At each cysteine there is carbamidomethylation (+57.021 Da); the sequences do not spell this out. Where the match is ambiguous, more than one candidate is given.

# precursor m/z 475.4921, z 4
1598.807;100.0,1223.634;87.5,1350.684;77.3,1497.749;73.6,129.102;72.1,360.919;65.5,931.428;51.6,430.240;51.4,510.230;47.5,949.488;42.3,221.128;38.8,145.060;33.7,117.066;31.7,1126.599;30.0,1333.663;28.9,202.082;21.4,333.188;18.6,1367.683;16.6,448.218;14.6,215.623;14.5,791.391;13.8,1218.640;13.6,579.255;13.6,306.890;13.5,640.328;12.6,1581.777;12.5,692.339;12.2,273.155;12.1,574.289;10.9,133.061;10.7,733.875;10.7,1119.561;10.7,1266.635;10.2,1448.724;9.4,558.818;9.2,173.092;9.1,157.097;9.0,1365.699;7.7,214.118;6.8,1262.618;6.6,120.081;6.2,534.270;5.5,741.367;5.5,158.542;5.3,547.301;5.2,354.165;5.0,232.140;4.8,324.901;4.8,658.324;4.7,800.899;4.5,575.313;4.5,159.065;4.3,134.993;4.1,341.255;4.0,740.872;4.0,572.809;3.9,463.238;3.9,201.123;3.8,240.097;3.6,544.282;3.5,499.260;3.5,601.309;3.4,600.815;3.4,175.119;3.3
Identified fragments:
a(2)	117.066
immonium F	120.081
y(1)	133.061
b(2)	145.060
b(3)	202.082
y(2)-18	214.118
y(5)	575.313
y(11)^2	640.328
y(13)-17^2	740.872
y(13)-17^2 isotope	741.367
y(14)-17^2	791.391
y(11)-17	1262.618
y(12)-17	1333.663
y(12)	1350.684
y(13)	1497.749
y(14)-17	1581.777
y(14)	1598.807
Putative IDs:
1) SGGVTFAARPQDHSQKVN (90%)
PTMs: none; Formula: C80H127N27O27; Error: -0.1 ppm; Explained intensity: 36%; Cleavages seen: 8 of 17; Protein: Large ribosomal subunit protein uL4 (rplD, P60725); Location: 80-97; Order taken from the database: S1-G2, A8-H13, S14-V17

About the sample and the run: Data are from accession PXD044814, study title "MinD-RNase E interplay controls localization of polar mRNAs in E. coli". The sample is from Escherichia coli. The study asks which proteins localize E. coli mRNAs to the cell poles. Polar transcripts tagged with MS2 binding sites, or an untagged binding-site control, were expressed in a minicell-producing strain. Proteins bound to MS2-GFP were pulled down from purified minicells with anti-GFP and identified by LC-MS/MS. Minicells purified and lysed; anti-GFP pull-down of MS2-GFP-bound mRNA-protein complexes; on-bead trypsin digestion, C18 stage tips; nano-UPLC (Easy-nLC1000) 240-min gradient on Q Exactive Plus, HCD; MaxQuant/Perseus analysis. Conditions of this sample: strain: chi1488 (minicell-producing); material: minicells (cell poles); extract: anti-GFP pull-down of MS2-GFP-bound RNA, on-bead tryptic digest. Proteolytic enzyme: trypsin. Which instrument? Q Exactive Plus. Note that fragments of known charge are reported as if singly charged.